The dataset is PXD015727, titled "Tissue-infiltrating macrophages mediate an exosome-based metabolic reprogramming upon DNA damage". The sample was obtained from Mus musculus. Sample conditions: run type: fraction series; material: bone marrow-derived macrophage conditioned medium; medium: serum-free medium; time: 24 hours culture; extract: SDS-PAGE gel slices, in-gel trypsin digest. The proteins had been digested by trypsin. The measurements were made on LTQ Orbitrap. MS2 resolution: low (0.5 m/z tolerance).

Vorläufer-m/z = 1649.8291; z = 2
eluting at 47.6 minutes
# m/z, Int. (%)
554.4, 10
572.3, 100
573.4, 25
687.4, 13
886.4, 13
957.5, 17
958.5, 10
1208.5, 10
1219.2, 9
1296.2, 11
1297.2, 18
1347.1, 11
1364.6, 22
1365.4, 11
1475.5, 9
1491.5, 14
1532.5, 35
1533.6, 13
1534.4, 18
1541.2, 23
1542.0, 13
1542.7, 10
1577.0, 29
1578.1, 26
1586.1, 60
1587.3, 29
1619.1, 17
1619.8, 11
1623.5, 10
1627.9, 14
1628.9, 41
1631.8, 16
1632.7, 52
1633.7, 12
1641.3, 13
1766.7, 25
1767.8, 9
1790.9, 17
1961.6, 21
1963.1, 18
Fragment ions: y6 572.3, y7 687.4, y9 886.4, y10 957.5, y14 1532.5, y24 2+ 1296.2, y27 2+ 1475.5, b11 1208.5, b16 1766.7, b28 2+ 1541.2, y6-H2O 554.4, b14-H2O 1491.5, b15-H2O 1619.8, y6 iso1 573.4, y10 iso1 958.5, y14 iso1 1533.6, b16 iso1 1767.8
Top hit: TFTTQETITNAETAKEWFLEAAKDPSAVAK
Certainty: very likely, 90%
Also possible: n/a
Molecular formula: C147H228N36O50
Error: +1.0 ppm
Explained intensity: 42%
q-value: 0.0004
Order taken from the database: T1-T3, T4-E6, T7-A11, E12-E16, W17-E20, A22-K23, P25-V28, A29-K30